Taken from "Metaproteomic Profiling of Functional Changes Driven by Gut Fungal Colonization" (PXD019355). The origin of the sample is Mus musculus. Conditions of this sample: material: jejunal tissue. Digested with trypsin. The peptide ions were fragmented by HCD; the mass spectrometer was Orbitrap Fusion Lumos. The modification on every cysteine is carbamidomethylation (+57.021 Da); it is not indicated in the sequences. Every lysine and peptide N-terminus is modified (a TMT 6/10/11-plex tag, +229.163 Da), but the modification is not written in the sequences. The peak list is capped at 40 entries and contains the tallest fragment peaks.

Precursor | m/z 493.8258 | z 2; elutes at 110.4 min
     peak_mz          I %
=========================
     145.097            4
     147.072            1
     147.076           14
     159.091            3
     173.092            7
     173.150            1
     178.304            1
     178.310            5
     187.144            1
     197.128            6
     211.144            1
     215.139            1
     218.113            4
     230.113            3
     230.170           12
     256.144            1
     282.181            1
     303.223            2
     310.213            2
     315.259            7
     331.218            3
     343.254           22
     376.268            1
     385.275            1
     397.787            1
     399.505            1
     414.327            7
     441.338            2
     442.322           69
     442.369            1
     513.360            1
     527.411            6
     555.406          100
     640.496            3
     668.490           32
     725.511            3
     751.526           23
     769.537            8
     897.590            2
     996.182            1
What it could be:
  LVIITAGA - 0.99
Bond coverage: 7 of 7
Annotation:
| m/z | ion |
|---|---|
| 147.076 | y2 |
| 218.113 | y3 |
| 343.254 | b1 |
| 442.322 | b2 |
| 555.406 | b3 |
| 668.490 | b4 |
| 769.537 | b5 |
| 897.590 | b7 |
| 751.526 | b5-18 |
| 315.259 | a1 |
| 414.327 | a2 |
| 527.411 | a3 |
| 640.496 | a4 |
| 145.097 | internal-TA-28 |
| 173.092 | internal-TA |
| 187.144 | internal-IT-28 |
| 197.128 | internal-IT-18 |
| 215.139 | internal-IT |
| 230.113 | internal-TAG |
| 230.170 | intact tag |